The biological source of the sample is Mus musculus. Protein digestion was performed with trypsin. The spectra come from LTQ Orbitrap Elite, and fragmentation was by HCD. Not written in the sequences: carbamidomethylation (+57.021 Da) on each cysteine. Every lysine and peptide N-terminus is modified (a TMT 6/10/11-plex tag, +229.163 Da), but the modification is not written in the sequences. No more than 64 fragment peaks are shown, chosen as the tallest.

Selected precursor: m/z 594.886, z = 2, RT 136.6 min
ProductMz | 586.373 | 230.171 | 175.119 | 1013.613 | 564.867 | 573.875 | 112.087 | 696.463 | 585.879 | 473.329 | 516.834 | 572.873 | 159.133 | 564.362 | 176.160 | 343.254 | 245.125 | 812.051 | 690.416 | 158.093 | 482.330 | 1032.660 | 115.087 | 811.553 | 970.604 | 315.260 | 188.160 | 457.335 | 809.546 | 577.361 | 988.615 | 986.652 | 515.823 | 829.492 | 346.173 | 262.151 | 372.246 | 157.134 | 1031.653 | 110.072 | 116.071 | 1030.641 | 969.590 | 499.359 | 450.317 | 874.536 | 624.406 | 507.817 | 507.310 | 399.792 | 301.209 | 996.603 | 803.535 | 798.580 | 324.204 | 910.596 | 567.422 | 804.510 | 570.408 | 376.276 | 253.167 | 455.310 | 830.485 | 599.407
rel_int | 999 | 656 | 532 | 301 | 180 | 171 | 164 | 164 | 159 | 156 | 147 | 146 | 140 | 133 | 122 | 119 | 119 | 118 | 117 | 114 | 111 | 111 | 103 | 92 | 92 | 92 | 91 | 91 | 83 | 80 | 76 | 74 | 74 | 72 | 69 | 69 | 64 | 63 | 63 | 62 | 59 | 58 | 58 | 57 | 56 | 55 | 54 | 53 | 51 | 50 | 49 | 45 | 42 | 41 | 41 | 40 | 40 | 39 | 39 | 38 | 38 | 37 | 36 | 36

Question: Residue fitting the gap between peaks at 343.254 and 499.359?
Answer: Between the peaks lies a gap of 156.105, matching arginine (R), for which the residue mass is 156.101.

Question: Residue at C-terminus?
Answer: Arginine, i.e. R.

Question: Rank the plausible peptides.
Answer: IRITLTSR, probability 90%

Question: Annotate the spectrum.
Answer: 586.37 is prec-NH3++, 230.17 is tag ion, 175.12 is y1, 112.09 is Imm-R-NH3, 696.46 is b4-NH3, 585.88 is prec-H2O++, 343.25 is b1, 245.13 is y2-NH3, 690.42 is y6, 158.09 is y1-NH3, 482.33 is b2-NH3, 315.26 is a1, 809.55 is b5-NH3, 829.49 is y7-NH3, 346.17 is y3-NH3, 262.15 is y2, 499.36 is b2, 910.60 is b6-NH3, 455.31 is b6-H2O++

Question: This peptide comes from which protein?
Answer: Small ribosomal subunit protein uS10 (Rps20, P60867), residues 20 to 27.

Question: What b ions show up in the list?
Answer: b1 and b2.